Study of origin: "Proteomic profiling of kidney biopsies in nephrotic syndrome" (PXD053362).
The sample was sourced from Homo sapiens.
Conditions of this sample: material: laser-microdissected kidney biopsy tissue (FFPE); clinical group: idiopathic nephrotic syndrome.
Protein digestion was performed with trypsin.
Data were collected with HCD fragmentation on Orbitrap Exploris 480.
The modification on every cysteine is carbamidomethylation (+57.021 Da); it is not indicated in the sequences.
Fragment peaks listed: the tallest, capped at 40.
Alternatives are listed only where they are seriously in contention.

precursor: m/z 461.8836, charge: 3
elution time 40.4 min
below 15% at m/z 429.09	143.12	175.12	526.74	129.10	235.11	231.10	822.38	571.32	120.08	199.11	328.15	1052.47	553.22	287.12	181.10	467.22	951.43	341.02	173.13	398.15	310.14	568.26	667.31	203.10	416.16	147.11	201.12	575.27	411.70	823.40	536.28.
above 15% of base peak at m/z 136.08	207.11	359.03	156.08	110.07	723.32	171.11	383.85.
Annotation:
  156.08 y1 +H
  287.12 y2 +M
  416.16 y3 +E
  553.22 y4 +H
  723.32 y6 +GL
  822.38 y7 +V
  411.70 y7^2+
  951.43 y8 +E
  1052.47 y9 +T
  526.74 y9^2+
  575.27 y10^2+ +P
  383.85 y10^3+
  235.11 b2 +YA
  398.15 y3-H2O
  467.22 y8-H2O^2+
  207.11 a2
  143.12 GL-CO internal
  171.11 GL internal
  181.10 PT-H2O internal
  199.11 PT internal
  203.10 TE-CO internal
  231.10 TE internal
  310.14 PTE-H2O internal
  328.15 PTE internal
  110.07 imm(H)
  136.08 imm(Y)
Proposed peptides: {"YAPTEVGLHEMH": "99%"}
Mods: none
Molecular formula: C61H90N16O19S
Matched intensity: 75%
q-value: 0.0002
Source protein: Filamin-B (FLNB, O75369)
Organism: Homo sapiens
Termini: one end was not made by the enzyme
Order not fixed by the main ion series: Y1-A2, G7-L8